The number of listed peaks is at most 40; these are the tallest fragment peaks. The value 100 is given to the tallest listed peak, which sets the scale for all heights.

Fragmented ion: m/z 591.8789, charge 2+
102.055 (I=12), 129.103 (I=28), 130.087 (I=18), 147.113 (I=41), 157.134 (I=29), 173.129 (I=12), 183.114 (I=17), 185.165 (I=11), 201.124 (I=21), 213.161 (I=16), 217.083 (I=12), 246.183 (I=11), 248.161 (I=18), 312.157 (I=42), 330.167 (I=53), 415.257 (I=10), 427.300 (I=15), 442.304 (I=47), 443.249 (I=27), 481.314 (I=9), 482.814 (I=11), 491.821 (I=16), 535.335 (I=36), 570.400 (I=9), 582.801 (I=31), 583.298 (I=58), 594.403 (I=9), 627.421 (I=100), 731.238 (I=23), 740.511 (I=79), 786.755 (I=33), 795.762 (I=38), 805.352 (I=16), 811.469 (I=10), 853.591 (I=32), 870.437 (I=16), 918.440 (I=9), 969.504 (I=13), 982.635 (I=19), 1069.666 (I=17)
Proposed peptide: LSELLGKPVVK
Posterior probability: 99%
PTMs: none; Molecular formula: C55H99N13O15; Matched intensity: 67%; Bond coverage: 9 of 10; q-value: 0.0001; From protein: Phosphoglycerate kinase (pgk, A0A1M6C497); Position in protein: 80-90
What each peak is: 627.421 (y6+), 740.511 (y7+), 330.167 (b3+), 442.304 (y4+), 312.157 (b3-H2O+), 147.113 (y1+), 535.335 (y10++), 853.591 (y8+), 129.103 (y1-H2O+), 443.249 (b4+), 201.124 (b2+), 982.635 (y9+), 130.087 (y1-NH3+), 183.114 (b2-H2O+), 1069.666 (y10+), 491.821 (y9++), 427.300 (y8++), 173.129 (a2+), 102.055 (imm(E)), 217.083 (internal SE), 246.183 (y2+), 482.814 (y9-H2O++), 415.257 (a4+), 570.400 (y5+)

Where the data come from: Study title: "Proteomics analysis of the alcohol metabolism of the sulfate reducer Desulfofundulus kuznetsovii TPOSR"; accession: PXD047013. The sample was obtained from Desulfofundulus sp. TPOSR. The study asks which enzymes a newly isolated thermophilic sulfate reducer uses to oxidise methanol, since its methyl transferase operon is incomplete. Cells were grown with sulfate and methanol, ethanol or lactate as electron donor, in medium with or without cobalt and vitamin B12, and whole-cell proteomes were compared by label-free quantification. Recorded for this sample: strain: TPOSR (DSM 110707); genome: GCF_011393055.1; material: cells; treatment: lactate (20 mM) as electron donor; time: mid-exponential phase. Proteins were proteolysed with trypsin. The fragmentation method was HCD, and the measurements were made on Orbitrap Exploris 480.